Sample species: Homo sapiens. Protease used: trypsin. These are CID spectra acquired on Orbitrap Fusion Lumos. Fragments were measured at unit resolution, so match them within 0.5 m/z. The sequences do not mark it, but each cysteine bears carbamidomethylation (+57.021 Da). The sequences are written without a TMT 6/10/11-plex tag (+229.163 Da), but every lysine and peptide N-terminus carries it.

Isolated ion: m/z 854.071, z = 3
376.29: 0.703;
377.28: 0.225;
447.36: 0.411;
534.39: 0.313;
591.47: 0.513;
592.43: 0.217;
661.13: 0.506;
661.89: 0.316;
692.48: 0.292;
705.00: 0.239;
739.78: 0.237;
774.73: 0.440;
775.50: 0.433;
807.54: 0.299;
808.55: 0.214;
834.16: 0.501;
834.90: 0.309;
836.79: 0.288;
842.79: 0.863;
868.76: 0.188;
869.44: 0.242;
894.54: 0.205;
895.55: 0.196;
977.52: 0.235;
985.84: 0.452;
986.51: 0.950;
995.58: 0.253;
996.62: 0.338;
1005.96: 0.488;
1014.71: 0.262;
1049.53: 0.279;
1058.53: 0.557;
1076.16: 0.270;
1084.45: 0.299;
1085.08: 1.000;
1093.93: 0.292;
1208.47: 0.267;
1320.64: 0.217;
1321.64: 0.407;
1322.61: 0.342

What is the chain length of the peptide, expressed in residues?
Residues: 21.

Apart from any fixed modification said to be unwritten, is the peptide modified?
None.

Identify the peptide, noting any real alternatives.
DDIEDGDSMISSATSDTGSAK (prob. 99%)

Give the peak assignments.
376.29 is y1+, 377.28 is y1+ iso1, 447.36 is y2+, 534.39 is y3+, 591.47 is y4+, 592.43 is y4+ iso1, 661.13 is b10++, 692.48 is y5+, 807.54 is y6+, 834.16 is b14++, 894.54 is y7+, 977.52 is y8-H2O+, 985.84 is b17++, 995.58 is y8+, 1058.53 is b8-H2O+, 1320.64 is b10+

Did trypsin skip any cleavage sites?
Missed cleavages: none.